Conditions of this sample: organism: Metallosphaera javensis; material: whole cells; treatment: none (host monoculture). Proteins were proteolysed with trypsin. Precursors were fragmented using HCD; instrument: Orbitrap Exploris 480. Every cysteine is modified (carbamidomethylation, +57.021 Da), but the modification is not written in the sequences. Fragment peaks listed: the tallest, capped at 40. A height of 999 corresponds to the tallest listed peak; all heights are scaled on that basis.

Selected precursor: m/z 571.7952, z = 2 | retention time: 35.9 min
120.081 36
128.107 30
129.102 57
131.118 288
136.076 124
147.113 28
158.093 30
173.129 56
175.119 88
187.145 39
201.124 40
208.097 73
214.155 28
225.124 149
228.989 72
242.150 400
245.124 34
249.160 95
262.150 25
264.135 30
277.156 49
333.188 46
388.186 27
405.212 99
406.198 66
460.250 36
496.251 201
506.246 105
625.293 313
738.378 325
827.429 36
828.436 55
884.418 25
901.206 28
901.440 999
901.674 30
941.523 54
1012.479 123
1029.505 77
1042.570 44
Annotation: none
Proposed sequence: no reliable match
Neutral mass: 1141.576 Da